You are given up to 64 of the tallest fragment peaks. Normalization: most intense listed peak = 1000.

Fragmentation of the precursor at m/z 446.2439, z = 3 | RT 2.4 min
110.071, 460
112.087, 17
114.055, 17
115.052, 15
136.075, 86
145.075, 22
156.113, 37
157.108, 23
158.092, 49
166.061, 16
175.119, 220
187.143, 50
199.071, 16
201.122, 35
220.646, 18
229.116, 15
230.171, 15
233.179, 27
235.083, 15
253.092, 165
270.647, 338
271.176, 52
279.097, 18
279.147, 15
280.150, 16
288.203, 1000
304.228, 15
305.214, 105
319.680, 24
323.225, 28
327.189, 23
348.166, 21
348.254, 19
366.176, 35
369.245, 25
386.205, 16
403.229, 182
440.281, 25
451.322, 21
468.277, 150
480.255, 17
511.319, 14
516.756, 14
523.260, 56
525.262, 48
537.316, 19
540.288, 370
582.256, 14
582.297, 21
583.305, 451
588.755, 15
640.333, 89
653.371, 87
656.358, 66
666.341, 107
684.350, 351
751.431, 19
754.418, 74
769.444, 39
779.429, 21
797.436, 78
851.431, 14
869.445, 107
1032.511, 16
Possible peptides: {"(tmtpro)-YDTIHDIR": "almost certain, 99%"}
Calculated mass: 1335.7108 Da
Precursor mass error: -0.7 ppm
Explained intensity: 88%
Observed mass: 1335.710 Da
Assignments:
110.071, 460 (immonium H)
112.087, 17 (immonium R-NH3)
114.055, 17 (?)
115.052, 15 (?)
136.075, 86 (immonium Y)
145.075, 22 (?)
156.113, 37 (?)
157.108, 23 (y1-H2O)
158.092, 49 (y1-NH3)
166.061, 16 (?)
175.119, 220 (y1)
187.143, 50 (?)
199.071, 16 (?)
201.122, 35 (internal DI-CO)
220.646, 18 (?)
229.116, 15 (internal DI)
230.171, 15 (?)
233.179, 27 (?)
235.083, 15 (?)
253.092, 165 (internal HD)
270.647, 338 (y4++)
271.176, 52 (y2-NH3)
279.097, 18 (?)
279.147, 15 (?)
280.150, 16 (?)
288.203, 1000 (y2)
304.228, 15 (?)
305.214, 105 (cleaved tag)
319.680, 24 (?)
323.225, 28 (?)
327.189, 23 (y5++)
348.166, 21 (?)
348.254, 19 (?)
366.176, 35 (internal IHD)
369.245, 25 (?)
386.205, 16 (y3-NH3)
403.229, 182 (y3)
440.281, 25 (a1)
451.322, 21 (?)
468.277, 150 (b1)
480.255, 17 (?)
511.319, 14 (?)
516.756, 14 (?)
523.260, 56 (y4-NH3)
525.262, 48 (b6++)
537.316, 19 (?)
540.288, 370 (y4)
582.256, 14 (?)
582.297, 21 (?)
583.305, 451 (b2)
588.755, 15 (?)
640.333, 89 (?)
653.371, 87 (y5)
656.358, 66 (a3)
666.341, 107 (b3-H2O)
684.350, 351 (b3)
751.431, 19 (?)
754.418, 74 (y6)
769.444, 39 (a4)
779.429, 21 (b4-H2O)
797.436, 78 (b4)
851.431, 14 (y7-H2O)
869.445, 107 (y7)
1032.511, 16 (?)

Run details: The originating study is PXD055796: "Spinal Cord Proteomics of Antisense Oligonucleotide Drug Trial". The sample comes from Homo sapiens. Conditions of this sample: run type: fraction series; material: spinal cord tissue; extract: high-pH reversed-phase peptide fraction; fraction: 55. Proteins were digested with trypsin. Acquisition: HCD on Orbitrap Astral.